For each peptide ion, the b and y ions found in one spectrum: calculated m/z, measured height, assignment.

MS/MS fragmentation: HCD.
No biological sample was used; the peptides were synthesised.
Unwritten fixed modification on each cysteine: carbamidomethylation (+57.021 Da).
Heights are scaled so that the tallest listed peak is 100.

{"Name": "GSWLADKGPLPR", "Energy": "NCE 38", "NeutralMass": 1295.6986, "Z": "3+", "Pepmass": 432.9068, "peak_mz": [966.573, 853.489, 782.452, 667.425, 539.330, 483.790, 482.309, 427.248, 391.730, 385.256, 334.216, 331.140, 272.172, 241.658, 175.119, 145.061], "intensity": [2, 14, 16, 29, 100, 6, 43, 11, 6, 7, 11, 2, 39, 5, 9, 6], "ion": ["y9", "y8", "y7", "y6", "y5", "y9^2", "y4", "y8^2", "y7^2", "y3", "y6^2", "b3", "y2", "y4^2", "y1", "b2"]}

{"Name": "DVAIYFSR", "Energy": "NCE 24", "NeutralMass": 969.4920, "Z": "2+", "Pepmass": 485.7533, "peak_mz": [756.404, 685.367, 572.283, 409.219, 399.224, 378.706, 343.187, 286.645, 286.140, 262.151, 215.103, 175.119], "intensity": [100, 39, 80, 13, 7, 2, 2, 2, 48, 3, 51, 1], "ion": ["y6", "y5", "y4", "y3", "b4", "y6^2", "y5^2", "y4^2", "b3", "y2", "b2", "y1"]}

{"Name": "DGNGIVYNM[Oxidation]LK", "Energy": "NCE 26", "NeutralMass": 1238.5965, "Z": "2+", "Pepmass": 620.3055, "peak_mz": [1067.555, 953.512, 896.491, 783.407, 684.339, 556.273, 521.275, 457.204, 407.232, 344.120, 287.099, 260.197, 173.056, 147.113], "intensity": [1, 15, 11, 100, 49, 5, 12, 12, 3, 15, 10, 3, 3, 4], "ion": ["y9", "y8", "y7", "y6", "y5", "b6", "y4", "b5", "y3", "b4", "b3", "y2", "b2", "y1"]}

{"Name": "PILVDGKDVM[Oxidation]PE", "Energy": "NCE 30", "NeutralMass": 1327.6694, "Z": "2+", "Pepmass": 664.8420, "peak_mz": [1231.624, 1118.540, 1084.571, 1005.456, 937.535, 906.387, 838.467, 791.360, 734.339, 723.440, 591.315, 542.789, 538.324, 469.271, 423.297, 392.149, 324.228, 245.113, 211.144, 148.060], "intensity": [4, 33, 21, 30, 5, 47, 3, 10, 2, 1, 2, 4, 6, 1, 14, 12, 64, 100, 88, 12], "ion": ["y11", "y10", "b10", "y9", "b9", "y8", "b8", "y7", "y6", "b7", "b11^2", "b10^2", "b5", "b9^2", "b4", "y3", "b3", "y2", "b2", "y1"]}

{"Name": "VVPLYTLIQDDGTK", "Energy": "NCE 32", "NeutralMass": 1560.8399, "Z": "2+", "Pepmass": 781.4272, "peak_mz": [1363.710, 1266.658, 1153.573, 990.510, 889.463, 776.378, 731.893, 682.359, 663.294, 535.236, 420.209, 305.182, 296.197, 248.160, 199.144, 147.113], "intensity": [47, 23, 100, 67, 39, 64, 2, 41, 38, 22, 20, 23, 9, 3, 19, 19], "ion": ["y12", "y11", "y10", "y9", "y8", "y7", "y13^2", "y12^2", "y6", "y5", "y4", "y3", "b3", "y2", "b2", "y1"]}

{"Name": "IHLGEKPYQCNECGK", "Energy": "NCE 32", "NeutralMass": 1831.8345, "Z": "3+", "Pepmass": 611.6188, "peak_mz": [1283.551, 1155.456, 1058.403, 895.340, 860.383, 791.853, 767.281, 735.311, 706.800, 678.393, 642.279, 607.250, 578.232, 550.298, 493.208, 364.234, 364.165, 251.150, 204.134, 147.113], "intensity": [2, 74, 9, 11, 9, 100, 16, 55, 1, 1, 22, 8, 17, 1, 3, 19, 14, 92, 9, 3], "ion": ["y10", "y9", "y8", "y7", "y14^2", "y13^2", "y6", "y12^2", "y11^2", "b6", "y10^2", "y5", "y9^2", "b5", "y4", "b3", "y3", "b2", "y2", "y1"]}

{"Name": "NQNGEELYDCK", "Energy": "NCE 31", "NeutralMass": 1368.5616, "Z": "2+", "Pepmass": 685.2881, "peak_mz": [1127.467, 1013.424, 956.403, 827.360, 698.318, 672.258, 585.234, 422.170, 414.173, 357.152, 307.143, 243.109, 147.113], "intensity": [74, 68, 12, 36, 46, 2, 77, 58, 4, 9, 100, 62, 11], "ion": ["y9", "y8", "y7", "y6", "y5", "b6", "y4", "y3", "b4", "b3", "y2", "b2", "y1"]}

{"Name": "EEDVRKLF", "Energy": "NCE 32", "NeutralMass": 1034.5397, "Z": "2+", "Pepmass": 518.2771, "peak_mz": [906.504, 870.468, 777.462, 757.384, 662.435, 629.289, 563.366, 453.756, 435.738, 407.265, 389.235, 379.196, 374.119, 331.721, 279.170, 259.092, 166.086], "intensity": [21, 25, 100, 43, 49, 7, 31, 26, 83, 7, 27, 3, 8, 31, 19, 15, 64], "ion": ["y7", "b7", "y6", "b6", "y5", "b5", "y4", "y7^2", "b7^2", "y3", "y6^2", "b6^2", "b3", "y5^2", "y2", "b2", "y1"]}

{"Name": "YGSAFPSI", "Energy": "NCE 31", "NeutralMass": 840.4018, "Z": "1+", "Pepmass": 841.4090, "peak_mz": [623.282, 526.230, 463.255, 379.161, 316.187, 308.124, 221.092, 219.134], "intensity": [1, 7, 16, 12, 100, 13, 5, 14], "ion": ["b6", "b5", "y4", "b4", "y3", "b3", "b2", "y2"]}

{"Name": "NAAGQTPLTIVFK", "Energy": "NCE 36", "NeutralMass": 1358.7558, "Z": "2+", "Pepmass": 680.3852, "peak_mz": [1174.683, 1103.646, 1046.625, 918.566, 817.518, 720.465, 607.381, 543.252, 506.334, 442.204, 409.263, 393.250, 314.146, 294.181, 257.124, 186.087, 147.113], "intensity": [8, 15, 2, 17, 51, 4, 20, 2, 19, 2, 6, 26, 9, 52, 46, 100, 14], "ion": ["y11", "y10", "y9", "y8", "y7", "y6", "y5", "b6", "y4", "b5", "y7^2", "y3", "b4", "y2", "b3", "b2", "y1"]}